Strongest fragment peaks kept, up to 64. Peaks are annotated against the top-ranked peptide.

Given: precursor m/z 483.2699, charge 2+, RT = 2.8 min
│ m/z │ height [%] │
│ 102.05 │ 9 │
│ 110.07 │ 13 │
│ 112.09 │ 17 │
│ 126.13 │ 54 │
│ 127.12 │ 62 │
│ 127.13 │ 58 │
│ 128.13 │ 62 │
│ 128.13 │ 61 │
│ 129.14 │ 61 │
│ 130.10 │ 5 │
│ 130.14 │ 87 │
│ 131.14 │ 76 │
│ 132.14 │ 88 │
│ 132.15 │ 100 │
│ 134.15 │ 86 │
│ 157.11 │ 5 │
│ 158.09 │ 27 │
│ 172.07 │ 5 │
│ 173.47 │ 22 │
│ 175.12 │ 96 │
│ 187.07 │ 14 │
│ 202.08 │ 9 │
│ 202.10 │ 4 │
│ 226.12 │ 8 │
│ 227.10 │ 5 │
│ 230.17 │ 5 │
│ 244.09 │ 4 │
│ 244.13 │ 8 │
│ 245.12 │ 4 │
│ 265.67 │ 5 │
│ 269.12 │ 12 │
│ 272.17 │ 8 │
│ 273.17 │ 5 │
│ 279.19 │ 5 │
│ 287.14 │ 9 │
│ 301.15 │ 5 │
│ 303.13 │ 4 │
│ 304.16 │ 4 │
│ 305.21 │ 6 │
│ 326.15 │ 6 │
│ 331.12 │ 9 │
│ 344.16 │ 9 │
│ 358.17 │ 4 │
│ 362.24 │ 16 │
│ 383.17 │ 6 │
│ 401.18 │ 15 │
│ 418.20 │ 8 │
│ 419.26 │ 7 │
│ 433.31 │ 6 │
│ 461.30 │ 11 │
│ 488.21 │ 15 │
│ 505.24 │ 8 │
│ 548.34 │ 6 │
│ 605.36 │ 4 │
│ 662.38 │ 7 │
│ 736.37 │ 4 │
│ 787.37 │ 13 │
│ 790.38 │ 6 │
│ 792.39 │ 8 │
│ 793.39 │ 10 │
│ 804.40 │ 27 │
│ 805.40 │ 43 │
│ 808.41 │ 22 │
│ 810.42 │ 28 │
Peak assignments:
175.12 → y1 +R
304.16 → y2 +E
418.20 → y4 +GG
505.24 → y5 +S
362.24 → b1 +(itraq8)-G
461.30 → b2 +V
548.34 → b3 +S
605.36 → b4 +G
662.38 → b5 +G
157.11 → y1-H2O
158.09 → y1-NH3
287.14 → y2-NH3
344.16 → y3-NH3
401.18 → y4-NH3
488.21 → y5-NH3
433.31 → a2
102.05 → immonium E
112.09 → immonium R-NH3
305.21 → tag ion
Match: (itraq8)-GVSGGER
Assignment confidence: 0.99
Modifications: an iTRAQ 8-plex tag on the N-terminus
Calculated monoisotopic mass: 964.5245 Da
Error: +0.8 ppm
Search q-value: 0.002
Neutral mass: 964.525 Da

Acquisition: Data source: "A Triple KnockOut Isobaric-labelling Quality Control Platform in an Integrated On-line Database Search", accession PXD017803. The biological source of the sample is Saccharomyces cerevisiae. Peptides were generated by digestion with trypsin. Note that fragmentation was by HCD.